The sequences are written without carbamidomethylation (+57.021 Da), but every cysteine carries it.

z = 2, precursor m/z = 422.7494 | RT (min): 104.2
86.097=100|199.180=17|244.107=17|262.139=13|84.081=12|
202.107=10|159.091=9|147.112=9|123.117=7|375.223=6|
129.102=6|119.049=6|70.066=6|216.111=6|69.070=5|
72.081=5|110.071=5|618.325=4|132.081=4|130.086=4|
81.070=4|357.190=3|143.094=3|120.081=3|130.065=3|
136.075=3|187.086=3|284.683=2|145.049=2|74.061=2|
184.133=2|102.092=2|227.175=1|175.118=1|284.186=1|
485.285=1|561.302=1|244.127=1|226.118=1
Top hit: WLGILDK (fairly confident)
Molecular formula: C41H65N9O10; Calculated mass: 843.4854 Da; Error: -1.4 ppm; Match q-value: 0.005; From protein: Dynein axonemal heavy chain 17 (Dnah17, Q69Z23); Residues: 3934-3940; Organism: Mus musculus; Precursor neutral mass: 843.484 Da; Order not fixed by the main ion series: W1-G3
Peak annotations:
immonium K-17 84.081
immonium L/I 86.097
y1-18 129.102
y1-17 130.086
y1 147.112
immonium W 159.091
internal IL-28 199.180
internal IL 227.175
y2-18 244.127
y2 262.139
b3 357.190
y3 375.223

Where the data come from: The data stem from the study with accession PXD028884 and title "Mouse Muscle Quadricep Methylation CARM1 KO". Derived from Mus musculus. Experimental condition: material: quadriceps muscle; genotype: CARM1 muscle knockout; extract: monomethyl arginine immunoaffinity enrichment. Digestion protease: trypsin. Setup: Q Exactive HF, HCD.